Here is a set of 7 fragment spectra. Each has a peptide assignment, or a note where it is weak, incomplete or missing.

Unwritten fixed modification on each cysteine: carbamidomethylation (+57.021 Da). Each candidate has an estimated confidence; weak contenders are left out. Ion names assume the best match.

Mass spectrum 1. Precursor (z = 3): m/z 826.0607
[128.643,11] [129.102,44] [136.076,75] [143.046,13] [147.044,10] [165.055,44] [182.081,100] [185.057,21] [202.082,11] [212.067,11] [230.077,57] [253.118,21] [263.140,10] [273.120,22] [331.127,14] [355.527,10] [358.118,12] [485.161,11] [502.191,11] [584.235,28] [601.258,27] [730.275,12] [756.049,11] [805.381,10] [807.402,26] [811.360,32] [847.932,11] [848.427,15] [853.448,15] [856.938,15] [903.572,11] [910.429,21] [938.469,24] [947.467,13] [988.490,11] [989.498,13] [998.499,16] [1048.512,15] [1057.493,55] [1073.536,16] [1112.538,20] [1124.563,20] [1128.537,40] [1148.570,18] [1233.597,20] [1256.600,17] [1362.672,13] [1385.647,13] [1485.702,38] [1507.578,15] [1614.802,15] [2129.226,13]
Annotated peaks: y1 +Y = 182.081; y2 +A = 253.118; y7 = 811.360; y8 +V = 910.429; y9 +F = 1057.493; y10 +A = 1128.537; y11 +Q = 1256.600; y14 +GAT = 1485.702; y15++ +K = 807.402; y16++ +V = 856.938; y17++ +Y = 938.469; y20++ +GNV = 1073.536; b2 +DN = 230.077; b3 +T = 331.127; b5 +GN = 502.191; b6 +V = 601.258; b10 = 1048.512; b21++ = 1112.538; y16-H2O++ = 847.932; y16-NH3++ = 848.427; b2-H2O = 212.067; b5-NH3 = 485.161; b6-NH3 = 584.235; a2 = 202.082; internal VY = 263.140; internal NTG = 273.120; Y immonium = 136.076
Best hit: DNTGNVYVKGATQAFVRSGEEAY
Chance of being right: 99%

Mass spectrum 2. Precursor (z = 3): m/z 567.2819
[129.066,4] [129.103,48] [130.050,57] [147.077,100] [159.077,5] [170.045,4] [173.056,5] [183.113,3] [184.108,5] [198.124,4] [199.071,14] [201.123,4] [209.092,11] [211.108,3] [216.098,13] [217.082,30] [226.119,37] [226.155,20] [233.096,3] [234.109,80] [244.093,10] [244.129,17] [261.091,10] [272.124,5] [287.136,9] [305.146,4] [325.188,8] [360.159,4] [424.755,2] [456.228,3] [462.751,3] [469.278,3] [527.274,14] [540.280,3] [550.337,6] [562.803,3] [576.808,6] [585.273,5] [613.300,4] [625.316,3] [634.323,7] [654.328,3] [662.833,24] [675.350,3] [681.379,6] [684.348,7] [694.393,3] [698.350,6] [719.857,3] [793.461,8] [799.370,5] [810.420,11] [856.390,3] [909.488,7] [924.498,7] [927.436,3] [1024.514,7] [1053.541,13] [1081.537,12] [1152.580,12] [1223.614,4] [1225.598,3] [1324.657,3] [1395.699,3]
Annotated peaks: y1 +Q = 147.077; y2 +S = 234.109; y3 +A = 305.146; b2 +DK = 244.129; b4 +PK = 469.278; b6 +PQ = 694.393; b7 +V = 793.461; b8 +M = 924.498; b8++ = 462.751; b9 +E = 1053.541; b9++ = 527.274; b10++ +V = 576.808; b11++ +D = 634.323; b12 +G = 1324.657; b12++ = 662.833; b13 +A = 1395.699; b13++ = 698.350; y1-H2O = 129.066; y1-NH3 = 130.050; y2-H2O = 216.098; y2-NH3 = 217.082; y3-H2O = 287.136; y14-H2O++ = 719.857; b2-H2O = 226.119; b11-H2O++ = 625.316; internal AS = 159.077; internal DG = 173.056; internal KP = 226.155; internal ME-CO = 233.096; internal DGA = 244.093; internal ME = 261.091; internal VDG = 272.124; internal PQV = 325.188; internal VME = 360.159; internal PQVM = 456.228; internal PKPQV = 550.337; internal PQVME = 585.273; internal PKPQVM = 681.379
Best hit: DKPKPQVMEVDGAASQ
Chance of being right: 99%

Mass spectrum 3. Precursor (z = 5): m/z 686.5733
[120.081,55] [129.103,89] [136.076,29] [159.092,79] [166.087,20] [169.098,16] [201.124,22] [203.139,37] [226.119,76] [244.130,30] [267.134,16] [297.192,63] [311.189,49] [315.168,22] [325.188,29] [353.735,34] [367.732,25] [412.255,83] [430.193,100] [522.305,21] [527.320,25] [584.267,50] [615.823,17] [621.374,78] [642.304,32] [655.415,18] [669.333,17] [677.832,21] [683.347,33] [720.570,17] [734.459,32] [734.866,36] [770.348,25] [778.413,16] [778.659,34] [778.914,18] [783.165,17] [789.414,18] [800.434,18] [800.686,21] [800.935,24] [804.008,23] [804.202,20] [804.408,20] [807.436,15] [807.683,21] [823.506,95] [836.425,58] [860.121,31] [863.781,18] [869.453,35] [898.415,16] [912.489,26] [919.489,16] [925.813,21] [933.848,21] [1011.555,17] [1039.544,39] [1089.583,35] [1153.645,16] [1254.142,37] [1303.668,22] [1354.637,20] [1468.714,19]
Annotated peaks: y2 +LA = 203.139; y5 +PQV = 527.320; y6 +K = 655.415; y8 +PA = 823.506; y8++ = 412.255; b2 +DK = 244.130; b3 +A = 315.168; b4 +D = 430.193; b6 +PG = 584.267; b7 +W = 770.348; b8 +Q = 898.415; b12++ = 642.304; b13 +A = 1354.637; b13++ = 677.832; b24++ = 1254.142; b24+++ = 836.425; b25++ +V = 1303.668; b25+++ = 869.453; b2-H2O = 226.119; internal PA = 169.098; internal TV = 201.124; internal PAK = 297.192; internal PQV = 325.188; internal PAKPQ = 522.305; internal PAKPQV = 621.374; internal PGWQTV = 669.333; W immonium = 159.092
Best hit: DKADPGWQTVNAALQKLGREEAAGVPAKPQVLA
Chance of being right: 90%

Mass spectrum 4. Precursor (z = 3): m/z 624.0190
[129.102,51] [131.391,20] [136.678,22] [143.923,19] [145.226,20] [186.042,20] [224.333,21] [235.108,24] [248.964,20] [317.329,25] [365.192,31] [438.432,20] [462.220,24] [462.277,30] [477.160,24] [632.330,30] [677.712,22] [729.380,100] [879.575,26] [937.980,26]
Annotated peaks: y4 = 462.220; y6 +GI = 632.330; y7 +P = 729.380; y7++ = 365.192; b8-H2O++ = 462.277; a2 = 235.108
Best hit: DFPRLAKLSLPGIKEGE
Chance of being right: 60%

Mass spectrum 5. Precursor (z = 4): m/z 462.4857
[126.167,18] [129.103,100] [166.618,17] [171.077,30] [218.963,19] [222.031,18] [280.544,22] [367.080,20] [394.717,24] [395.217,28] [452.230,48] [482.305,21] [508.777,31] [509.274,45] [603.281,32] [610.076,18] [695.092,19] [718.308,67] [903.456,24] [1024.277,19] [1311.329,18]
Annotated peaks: y7++ = 394.717; y8 +D = 903.456; y8++ = 452.230; y9++ +I = 508.777; b5 = 603.281; b6 +D = 718.308
Best hit: DMKLDDIIDSKTHKTS
Chance of being right: 90%

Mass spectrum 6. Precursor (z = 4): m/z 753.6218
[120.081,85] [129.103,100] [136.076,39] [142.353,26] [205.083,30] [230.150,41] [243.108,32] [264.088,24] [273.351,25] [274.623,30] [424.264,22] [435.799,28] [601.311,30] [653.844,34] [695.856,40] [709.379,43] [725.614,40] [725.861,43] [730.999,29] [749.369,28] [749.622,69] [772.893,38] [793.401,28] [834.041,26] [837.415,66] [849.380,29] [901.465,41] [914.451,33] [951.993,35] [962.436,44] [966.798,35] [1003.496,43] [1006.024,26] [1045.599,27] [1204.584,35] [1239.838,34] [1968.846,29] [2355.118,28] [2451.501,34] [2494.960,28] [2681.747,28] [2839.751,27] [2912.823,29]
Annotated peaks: y2 +DA = 205.083; y9 = 1003.496; y11 +NS = 1204.584; y14++ +QLV = 772.893; y15++ +E = 837.415; y16++ +K = 901.465; y16+++ = 601.311; y17++ +T = 951.993; y25+++ = 966.798; b8 = 962.436; parent-NH3++++ = 749.369; internal GGQ = 243.108; F immonium = 120.081; Y immonium = 136.076; parent-NH3++++ isotope = 749.622
Best hit: (ac)-AGGQEKWYFTKEQLVNSPSRKCGLDA
Chance of being right: 90%

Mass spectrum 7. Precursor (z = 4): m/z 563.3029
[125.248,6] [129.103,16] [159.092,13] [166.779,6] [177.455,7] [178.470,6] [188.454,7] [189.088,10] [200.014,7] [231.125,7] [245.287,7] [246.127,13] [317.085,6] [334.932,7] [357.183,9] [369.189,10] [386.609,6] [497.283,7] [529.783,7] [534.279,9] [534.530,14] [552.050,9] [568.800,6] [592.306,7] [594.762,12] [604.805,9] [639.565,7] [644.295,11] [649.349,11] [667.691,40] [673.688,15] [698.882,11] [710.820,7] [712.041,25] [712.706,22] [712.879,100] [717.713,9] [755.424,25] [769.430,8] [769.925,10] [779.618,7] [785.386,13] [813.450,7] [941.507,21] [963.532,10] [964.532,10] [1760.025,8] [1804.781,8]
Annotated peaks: y3 +HNV = 369.189; y4 +K = 497.283; y6++ +SE = 357.183; b7 = 785.386; b10++ +ERL = 592.306; b13++ +IAG = 712.879; b17++ = 941.507; b18+++ +H = 673.688
Best hit: DAERIAEERLIAGLSEKHNV
Chance of being right: 90%

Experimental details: Source organism: Trichoplusia ni. Human UBR4/KCMF1/CALM1 E4 ubiquitin ligase complexes (wild type and deletions of the KCMF1 ZZ-DZB domain, the UBR4 BS2 domain or the UBR4 UBL domain) were purified from insect cells. LC-MS identified insect proteins that copurify with the complexes, looking for proteins lost on domain deletion. Digests with three proteases were used to map the native N-termini of the copurified proteins. Each run is a combined search result covering several complex variants. Complexes overexpressed in High Five cells, purified by HisTrap and size-exclusion chromatography; in-solution urea denaturation, DTT/IAA, digestion with trypsin, LysC or AspN (semi-specific N-terminal search); Orbitrap Exploris 480. Sample conditions: strain: High Five cells; material: purified recombinant human UBR4/KCMF1/CALM1 complex with copurified insect proteins; extract: HisTrap affinity and size-exclusion purification. Protein digestion was performed with Asp-N. Spectra were recorded on Orbitrap Exploris 480 using HCD fragmentation.